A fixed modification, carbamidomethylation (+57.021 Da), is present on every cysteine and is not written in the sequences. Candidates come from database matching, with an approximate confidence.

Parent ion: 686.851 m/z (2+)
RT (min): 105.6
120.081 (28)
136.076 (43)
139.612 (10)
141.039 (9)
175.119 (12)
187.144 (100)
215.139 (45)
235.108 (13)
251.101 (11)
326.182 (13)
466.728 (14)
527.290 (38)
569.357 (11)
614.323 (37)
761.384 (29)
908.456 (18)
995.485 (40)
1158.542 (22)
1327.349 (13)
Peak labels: 120.081 (Imm-F) | 136.076 (Imm-Y) | 175.119 (y1) | 187.144 (a2) | 215.139 (b2) | 235.108 (internal-SF) | 251.101 (internal-YS) | 326.182 (y3-NH3) | 527.290 (y5) | 614.323 (y6) | 761.384 (y7) | 908.456 (y8) | 995.485 (y9) | 1158.542 (y10)
Candidate peptides: {"TLYSFFSPSPAR": "99%"}
Formula: C65H93N15O18
Share of listed intensity explained: 88%
Species: Homo sapiens
Neutral mass: 1371.687 Da
Stretches of unproven order: T1-L2, P8-A11

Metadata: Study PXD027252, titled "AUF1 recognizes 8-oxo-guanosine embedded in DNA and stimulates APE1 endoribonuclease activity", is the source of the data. The sample was sourced from Homo sapiens. The proteins were cleaved with trypsin. Acquisition: HCD on Q Exactive.